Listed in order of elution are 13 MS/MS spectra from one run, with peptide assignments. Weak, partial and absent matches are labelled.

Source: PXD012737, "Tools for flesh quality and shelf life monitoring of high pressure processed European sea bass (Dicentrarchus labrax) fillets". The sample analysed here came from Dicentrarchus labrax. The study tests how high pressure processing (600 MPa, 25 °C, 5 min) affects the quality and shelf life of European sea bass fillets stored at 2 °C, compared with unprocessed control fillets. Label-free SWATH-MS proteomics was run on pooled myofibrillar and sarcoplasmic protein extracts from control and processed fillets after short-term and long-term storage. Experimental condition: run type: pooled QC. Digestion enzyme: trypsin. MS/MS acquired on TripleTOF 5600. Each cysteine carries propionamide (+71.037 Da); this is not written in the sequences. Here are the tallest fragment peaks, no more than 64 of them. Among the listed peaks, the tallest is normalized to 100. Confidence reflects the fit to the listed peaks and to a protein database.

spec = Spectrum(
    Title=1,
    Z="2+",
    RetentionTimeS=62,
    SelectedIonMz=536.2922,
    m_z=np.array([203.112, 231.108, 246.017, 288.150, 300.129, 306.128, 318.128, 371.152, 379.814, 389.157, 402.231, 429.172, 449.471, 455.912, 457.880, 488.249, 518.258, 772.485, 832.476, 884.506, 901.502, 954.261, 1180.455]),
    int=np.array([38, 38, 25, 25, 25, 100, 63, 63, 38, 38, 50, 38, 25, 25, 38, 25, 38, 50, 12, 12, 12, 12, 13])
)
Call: NGQEIKPSAK, 65%; or something unlisted, 35%
Marked peaks:
300.13 b(3)
402.23 y(4)
429.17 b(4)

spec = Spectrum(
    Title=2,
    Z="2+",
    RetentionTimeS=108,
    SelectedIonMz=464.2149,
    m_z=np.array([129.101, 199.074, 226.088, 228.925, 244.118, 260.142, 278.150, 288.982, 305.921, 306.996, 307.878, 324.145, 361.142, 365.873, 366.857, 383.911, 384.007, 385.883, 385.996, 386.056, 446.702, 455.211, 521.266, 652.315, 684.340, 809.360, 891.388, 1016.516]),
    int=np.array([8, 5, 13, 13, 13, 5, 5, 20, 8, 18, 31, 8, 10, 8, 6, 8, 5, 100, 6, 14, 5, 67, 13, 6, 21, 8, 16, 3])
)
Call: ENYDKMK, 80%; or something unlisted, 20%
Marked peaks:
129.10 y(1)-H2O
260.14 y(2)-H2O
278.15 y(2)
455.21 precursor-H2O++
521.27 y(4)
684.34 y(5)

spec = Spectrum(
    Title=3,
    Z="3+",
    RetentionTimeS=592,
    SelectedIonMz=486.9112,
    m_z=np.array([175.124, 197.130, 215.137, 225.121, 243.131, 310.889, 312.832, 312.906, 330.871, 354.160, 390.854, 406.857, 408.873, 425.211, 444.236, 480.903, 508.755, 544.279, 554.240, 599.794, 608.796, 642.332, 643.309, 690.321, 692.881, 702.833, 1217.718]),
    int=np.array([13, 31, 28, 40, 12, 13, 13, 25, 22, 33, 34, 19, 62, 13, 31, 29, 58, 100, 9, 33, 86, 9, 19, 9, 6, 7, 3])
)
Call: ELEAEVEAEQRR, 90%
Modifications: none; Calculated mass: 1457.7110 Da
Marked peaks:
215.14 a(2)
225.12 b(2)-H2O
243.13 b(2)
354.16 b(3)-H2O
425.21 b(4)-H2O
444.24 y(7)++
480.90 precursor-H2O+++
508.76 y(8)++
544.28 y(9)++
554.24 b(5)-H2O
599.79 y(10)-H2O++
608.80 y(10)++
642.33 y(5)-NH3

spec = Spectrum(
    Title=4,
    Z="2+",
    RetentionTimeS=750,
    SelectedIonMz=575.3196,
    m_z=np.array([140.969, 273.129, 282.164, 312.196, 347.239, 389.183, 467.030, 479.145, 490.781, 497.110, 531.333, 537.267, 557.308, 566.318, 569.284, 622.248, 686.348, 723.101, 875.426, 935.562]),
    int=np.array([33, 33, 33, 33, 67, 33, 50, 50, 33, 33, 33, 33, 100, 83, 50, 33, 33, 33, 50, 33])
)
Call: no peptide assigned

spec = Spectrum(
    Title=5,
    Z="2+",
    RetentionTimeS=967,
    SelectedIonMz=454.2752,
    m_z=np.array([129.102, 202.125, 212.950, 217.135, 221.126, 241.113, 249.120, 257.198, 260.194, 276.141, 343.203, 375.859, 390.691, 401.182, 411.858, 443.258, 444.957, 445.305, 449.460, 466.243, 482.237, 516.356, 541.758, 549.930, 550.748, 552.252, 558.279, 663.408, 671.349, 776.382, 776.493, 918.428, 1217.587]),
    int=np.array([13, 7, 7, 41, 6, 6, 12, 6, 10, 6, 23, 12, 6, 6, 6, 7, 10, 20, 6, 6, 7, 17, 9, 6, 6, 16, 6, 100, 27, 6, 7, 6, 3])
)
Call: MIFAGIKK, 90%
Modifications: none; Calculated mass: 906.5361 Da
Marked peaks:
129.10 y(1)-H2O
217.14 a(2)
257.20 y(2)-H2O
445.31 y(4)
516.36 y(5)
663.41 y(6)
776.49 y(7)

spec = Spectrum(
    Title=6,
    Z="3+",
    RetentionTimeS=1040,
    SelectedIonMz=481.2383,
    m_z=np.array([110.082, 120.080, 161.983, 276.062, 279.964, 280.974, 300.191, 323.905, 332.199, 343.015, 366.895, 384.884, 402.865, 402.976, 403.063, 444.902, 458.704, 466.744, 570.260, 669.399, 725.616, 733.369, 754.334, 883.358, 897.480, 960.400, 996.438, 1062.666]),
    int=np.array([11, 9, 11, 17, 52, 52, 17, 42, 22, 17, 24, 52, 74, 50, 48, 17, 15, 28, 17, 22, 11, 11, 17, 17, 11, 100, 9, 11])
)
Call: no reliable match

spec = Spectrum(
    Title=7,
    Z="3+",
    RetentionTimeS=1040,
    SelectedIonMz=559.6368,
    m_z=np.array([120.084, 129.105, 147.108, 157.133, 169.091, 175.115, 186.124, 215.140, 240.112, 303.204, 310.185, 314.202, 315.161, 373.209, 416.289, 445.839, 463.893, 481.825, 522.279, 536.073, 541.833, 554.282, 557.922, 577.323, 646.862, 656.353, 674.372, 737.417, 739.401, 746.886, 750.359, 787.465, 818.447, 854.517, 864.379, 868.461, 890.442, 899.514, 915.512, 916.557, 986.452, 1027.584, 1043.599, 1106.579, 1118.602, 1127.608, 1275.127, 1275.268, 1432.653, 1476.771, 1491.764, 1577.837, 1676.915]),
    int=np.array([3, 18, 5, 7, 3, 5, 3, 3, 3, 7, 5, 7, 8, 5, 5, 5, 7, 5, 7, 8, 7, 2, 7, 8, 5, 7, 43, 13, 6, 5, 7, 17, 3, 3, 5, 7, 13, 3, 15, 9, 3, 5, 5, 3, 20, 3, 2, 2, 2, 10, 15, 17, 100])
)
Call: VTELKTHMSNLIYK, 60%; or something unlisted, 40%
Marked peaks:
674.37 y(11)++
737.42 y(6)
868.46 y(7)
1106.58 y(9)
1476.77 y(12)
1577.84 y(13)

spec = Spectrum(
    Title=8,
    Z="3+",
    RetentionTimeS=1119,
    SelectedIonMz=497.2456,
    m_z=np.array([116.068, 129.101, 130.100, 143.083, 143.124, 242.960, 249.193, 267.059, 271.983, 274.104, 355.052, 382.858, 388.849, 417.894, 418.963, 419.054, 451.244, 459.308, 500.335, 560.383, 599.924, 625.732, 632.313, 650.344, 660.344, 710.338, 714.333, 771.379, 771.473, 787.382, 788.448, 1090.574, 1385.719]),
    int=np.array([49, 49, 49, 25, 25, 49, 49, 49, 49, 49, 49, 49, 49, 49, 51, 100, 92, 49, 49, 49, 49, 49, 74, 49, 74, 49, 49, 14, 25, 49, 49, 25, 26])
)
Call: unassigned

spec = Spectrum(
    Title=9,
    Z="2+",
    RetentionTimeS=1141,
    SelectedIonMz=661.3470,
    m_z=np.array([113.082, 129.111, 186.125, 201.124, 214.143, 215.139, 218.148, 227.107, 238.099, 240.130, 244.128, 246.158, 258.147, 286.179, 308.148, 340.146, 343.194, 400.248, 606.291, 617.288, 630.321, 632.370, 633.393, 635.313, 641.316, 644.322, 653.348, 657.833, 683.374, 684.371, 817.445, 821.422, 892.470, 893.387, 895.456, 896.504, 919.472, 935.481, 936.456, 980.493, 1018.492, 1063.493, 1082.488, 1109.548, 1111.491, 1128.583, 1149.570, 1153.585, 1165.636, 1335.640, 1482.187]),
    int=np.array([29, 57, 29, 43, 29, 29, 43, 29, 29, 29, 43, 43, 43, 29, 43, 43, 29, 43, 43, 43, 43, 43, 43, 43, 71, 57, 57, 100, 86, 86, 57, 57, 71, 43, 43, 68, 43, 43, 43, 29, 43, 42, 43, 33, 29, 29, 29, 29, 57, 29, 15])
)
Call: unknown

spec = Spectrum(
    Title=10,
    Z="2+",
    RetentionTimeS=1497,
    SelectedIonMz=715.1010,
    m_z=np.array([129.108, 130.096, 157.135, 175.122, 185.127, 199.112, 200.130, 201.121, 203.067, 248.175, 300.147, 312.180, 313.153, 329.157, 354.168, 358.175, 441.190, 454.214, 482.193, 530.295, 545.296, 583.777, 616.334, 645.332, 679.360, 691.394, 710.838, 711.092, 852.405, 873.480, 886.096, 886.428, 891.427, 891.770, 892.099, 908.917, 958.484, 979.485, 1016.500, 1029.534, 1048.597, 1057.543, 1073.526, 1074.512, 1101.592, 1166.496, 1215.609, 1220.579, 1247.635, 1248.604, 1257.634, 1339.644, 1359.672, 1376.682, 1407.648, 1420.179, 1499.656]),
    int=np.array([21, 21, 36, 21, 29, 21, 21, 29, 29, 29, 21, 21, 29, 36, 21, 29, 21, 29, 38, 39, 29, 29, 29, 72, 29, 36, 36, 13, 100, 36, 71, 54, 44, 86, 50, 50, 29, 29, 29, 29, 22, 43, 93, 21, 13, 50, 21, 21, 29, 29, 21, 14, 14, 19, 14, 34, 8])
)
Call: no confident match

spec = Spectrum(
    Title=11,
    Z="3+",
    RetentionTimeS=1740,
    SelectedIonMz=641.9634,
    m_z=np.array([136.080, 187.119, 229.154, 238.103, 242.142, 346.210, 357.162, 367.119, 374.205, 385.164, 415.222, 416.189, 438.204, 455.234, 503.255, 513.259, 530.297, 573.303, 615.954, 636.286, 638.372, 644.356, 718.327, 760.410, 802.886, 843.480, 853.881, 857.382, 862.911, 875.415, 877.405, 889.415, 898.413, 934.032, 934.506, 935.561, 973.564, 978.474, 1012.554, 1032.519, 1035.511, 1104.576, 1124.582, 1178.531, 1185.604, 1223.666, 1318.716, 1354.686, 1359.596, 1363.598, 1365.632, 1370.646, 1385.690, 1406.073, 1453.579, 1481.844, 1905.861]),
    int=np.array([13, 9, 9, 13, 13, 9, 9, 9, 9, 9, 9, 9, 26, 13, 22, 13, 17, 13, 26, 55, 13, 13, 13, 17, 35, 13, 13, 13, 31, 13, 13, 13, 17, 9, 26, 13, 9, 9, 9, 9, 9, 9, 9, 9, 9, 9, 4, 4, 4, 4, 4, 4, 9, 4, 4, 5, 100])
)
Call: no peptide assigned

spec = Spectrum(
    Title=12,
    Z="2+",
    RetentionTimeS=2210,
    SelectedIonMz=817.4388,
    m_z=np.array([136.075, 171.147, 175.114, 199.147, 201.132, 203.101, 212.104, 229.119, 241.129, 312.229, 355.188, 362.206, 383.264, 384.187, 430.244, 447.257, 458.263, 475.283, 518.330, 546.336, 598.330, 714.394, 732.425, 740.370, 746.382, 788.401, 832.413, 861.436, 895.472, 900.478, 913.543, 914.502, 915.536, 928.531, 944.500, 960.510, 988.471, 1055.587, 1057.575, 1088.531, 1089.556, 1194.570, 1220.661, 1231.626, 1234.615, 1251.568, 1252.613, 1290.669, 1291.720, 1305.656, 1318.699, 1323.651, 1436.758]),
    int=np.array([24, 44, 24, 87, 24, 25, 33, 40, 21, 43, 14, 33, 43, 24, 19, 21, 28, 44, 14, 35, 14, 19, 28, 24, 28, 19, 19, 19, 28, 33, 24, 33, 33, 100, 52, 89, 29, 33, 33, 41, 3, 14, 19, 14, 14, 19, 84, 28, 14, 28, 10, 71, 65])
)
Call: none found

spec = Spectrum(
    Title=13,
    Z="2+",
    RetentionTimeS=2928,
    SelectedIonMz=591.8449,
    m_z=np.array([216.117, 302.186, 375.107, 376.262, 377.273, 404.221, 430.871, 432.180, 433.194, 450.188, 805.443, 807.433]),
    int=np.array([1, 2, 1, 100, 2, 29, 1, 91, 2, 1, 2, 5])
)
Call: unknown